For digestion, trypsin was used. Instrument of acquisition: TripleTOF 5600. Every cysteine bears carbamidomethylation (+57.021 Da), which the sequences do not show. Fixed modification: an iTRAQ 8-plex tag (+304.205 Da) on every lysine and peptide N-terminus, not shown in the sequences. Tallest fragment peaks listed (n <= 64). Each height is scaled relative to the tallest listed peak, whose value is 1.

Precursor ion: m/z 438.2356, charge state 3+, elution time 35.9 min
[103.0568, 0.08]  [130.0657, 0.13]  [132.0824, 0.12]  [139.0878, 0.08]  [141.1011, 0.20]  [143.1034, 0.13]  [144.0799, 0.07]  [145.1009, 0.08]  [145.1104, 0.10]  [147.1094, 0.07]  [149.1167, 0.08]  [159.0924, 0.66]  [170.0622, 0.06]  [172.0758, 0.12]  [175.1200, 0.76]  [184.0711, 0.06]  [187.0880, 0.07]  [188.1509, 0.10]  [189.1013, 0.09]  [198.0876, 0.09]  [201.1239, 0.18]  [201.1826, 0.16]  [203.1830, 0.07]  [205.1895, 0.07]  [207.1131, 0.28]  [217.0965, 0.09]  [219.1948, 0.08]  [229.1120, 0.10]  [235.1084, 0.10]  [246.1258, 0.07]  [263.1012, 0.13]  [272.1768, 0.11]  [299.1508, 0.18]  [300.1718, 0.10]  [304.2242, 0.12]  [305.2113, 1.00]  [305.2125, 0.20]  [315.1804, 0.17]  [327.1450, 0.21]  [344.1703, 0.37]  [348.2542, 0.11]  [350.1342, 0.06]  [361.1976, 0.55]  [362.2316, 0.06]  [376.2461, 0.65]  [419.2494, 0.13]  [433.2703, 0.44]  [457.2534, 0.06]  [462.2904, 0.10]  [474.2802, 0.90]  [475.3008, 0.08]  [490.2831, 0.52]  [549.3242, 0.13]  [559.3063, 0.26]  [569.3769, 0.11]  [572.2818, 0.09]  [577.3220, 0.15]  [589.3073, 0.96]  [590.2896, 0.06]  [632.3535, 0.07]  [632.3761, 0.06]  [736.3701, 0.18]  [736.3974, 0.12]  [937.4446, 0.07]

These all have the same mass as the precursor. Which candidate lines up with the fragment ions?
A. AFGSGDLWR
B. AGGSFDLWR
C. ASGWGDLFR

Option B.

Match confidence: 0.99
Annotated peaks:
159.0924: immonium W
175.1200: y(1)
207.1131: int(SF-CO)
217.0965: int(SF-H2O)
235.1084: int(SF)
263.1012: int(FD)
272.1768: int(LW-CO)
300.1718: int(LW)
305.2113: whole tag
344.1703: y(2)-NH3
348.2542: a(1)
350.1342: int(SFD)
361.1976: y(2)
376.2461: b(1)
433.2703: b(2)
457.2534: y(3)-NH3
462.2904: a(3)
474.2802: y(3)
490.2831: b(3)
549.3242: a(4)
559.3063: b(4)-H2O
572.2818: y(4)-NH3
577.3220: b(4)
589.3073: y(4)
736.3701: y(5)
937.4446: y(8)